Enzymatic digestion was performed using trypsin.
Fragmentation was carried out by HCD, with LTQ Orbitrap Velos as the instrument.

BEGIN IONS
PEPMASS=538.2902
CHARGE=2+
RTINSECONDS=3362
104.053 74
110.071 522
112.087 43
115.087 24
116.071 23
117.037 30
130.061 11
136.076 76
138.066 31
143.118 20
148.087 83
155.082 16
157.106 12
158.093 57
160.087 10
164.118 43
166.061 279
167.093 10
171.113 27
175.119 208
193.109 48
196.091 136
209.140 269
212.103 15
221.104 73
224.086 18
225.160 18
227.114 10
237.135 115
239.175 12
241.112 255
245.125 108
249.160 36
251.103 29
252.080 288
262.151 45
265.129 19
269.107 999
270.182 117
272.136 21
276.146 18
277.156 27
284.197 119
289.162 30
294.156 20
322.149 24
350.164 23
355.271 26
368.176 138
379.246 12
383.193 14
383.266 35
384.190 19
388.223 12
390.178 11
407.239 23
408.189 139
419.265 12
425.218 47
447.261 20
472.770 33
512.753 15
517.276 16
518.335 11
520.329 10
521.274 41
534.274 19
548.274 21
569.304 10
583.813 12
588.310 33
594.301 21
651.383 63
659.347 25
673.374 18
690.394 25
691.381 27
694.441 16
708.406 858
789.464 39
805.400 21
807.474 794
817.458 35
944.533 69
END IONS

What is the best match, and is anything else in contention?
MHVGLLYSR
Posterior probability: 99%
Could also be: nothing close

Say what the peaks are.
175.119 y(1); 262.151 y(2); 425.218 y(3); 651.383 y(5); 708.406 y(6); 807.474 y(7); 944.533 y(8); 472.770 y(8)++; 269.107 b(2); 368.176 b(3); 158.093 y(1)-NH3; 245.125 y(2)-NH3; 408.189 y(3)-NH3; 521.274 y(4)-NH3; 690.394 y(6)-H2O; 691.381 y(6)-NH3; 789.464 y(7)-H2O; 350.164 b(3)-H2O; 241.112 a(2); 143.118 internal GL-CO; 171.113 internal GL; 209.140 internal HV-CO; 237.135 internal HV; 249.160 internal LY-CO; 251.103 internal YS; 270.182 internal VGL; 277.156 internal LY; 284.197 internal GLL; 294.156 internal HVG; 383.266 internal VGLL; 407.239 internal HVGL; 447.261 internal GLLY; 104.053 immonium M; 110.071 immonium H; 112.087 immonium R-NH3; 136.076 immonium Y

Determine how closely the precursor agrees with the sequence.
Error in ppm: +1.3 (calculated m/z 538.2895).

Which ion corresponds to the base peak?
At m/z 269.107 the ion is b(2), which denotes the first 2 residues (MH), charge 1+.

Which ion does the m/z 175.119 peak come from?
The signal at m/z 175.119 corresponds to y(1), namely the last residue (R), charge 1+.